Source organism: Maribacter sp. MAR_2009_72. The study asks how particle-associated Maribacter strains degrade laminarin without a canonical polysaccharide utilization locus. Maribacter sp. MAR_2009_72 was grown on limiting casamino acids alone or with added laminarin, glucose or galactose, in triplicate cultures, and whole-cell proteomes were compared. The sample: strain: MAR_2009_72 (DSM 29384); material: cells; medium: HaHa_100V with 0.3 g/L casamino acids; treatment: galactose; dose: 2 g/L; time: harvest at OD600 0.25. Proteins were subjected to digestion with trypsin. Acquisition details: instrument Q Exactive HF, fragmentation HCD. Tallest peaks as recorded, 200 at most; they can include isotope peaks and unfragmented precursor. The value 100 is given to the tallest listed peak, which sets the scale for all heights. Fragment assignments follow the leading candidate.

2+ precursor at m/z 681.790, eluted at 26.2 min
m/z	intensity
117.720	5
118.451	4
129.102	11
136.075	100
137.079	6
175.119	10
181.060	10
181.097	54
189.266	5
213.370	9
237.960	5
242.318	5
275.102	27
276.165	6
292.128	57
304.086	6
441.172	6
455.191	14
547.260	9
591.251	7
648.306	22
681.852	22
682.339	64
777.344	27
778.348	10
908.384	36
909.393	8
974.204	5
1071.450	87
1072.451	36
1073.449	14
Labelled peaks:
175.119,y1 +R
547.260,y5
648.306,y6 +T
777.344,y7 +E
908.384,y8 +M
1071.450,y9 +Y
292.128,b2 +YQ
455.191,b3 +Y
591.251,y10-H2O(2+)
275.102,b2-NH3
136.075,imm Y
137.079,imm Y isotope
778.348,y7 isotope
909.393,y8 isotope
1072.451,y9 isotope
1073.449,y9 2nd isotope
Assignment: YQYMETNNSGR
Posterior probability: 0.99
Chemical formula: C56H83N17O21S | Calculated monoisotopic mass: 1361.5670 Da | Explained intensity: 68% | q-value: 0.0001 | Measured neutral mass: 1361.565 Da